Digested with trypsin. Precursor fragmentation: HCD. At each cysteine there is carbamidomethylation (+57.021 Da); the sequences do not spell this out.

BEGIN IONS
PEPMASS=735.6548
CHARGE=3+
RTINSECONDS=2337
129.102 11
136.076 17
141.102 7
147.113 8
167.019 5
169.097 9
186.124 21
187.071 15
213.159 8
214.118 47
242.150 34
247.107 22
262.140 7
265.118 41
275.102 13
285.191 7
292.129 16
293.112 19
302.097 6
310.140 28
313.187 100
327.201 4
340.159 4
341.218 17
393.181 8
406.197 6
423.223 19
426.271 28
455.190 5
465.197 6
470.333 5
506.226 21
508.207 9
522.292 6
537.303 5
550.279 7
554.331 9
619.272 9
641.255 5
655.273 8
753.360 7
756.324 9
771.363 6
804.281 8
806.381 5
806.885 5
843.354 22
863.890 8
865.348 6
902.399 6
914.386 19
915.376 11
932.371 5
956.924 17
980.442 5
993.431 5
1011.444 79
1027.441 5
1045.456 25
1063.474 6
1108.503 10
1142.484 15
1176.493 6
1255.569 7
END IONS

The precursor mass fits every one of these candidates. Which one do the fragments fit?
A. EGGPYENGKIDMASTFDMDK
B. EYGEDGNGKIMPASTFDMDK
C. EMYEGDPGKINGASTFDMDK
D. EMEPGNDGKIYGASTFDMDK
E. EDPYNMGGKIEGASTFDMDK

Option B: EYGEDGNGKIMPASTFDMDK. Compare the matched b and y ions: 9 for A, 17 for B, 8 for C, 8 for D and 8 for E.

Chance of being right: 99%
Peak identities: 129.102 y1-H2O, 136.076 Y immonium, 141.102 internal PA-CO, 147.113 y1, 169.097 internal PA, 186.124 internal GK, 187.071 internal GE, 262.140 y2, 265.118 a2, 275.102 b2-H2O, 293.112 b2, 302.097 internal GED, 393.181 y3, 506.226 y9++, 508.207 y4, 619.272 internal PASTFD, 655.273 y5, 756.324 y6, 804.281 b8-H2O, 806.381 y15++, 806.885 y15++ isotope, 843.354 y7, 863.890 y16++, 914.386 y8, 932.371 b9-H2O, 956.924 y18++, 993.431 y9-H2O, 1011.444 y9, 1045.456 b10-H2O, 1063.474 b10, 1142.484 y10, 1176.493 b11-H2O, 1255.569 y11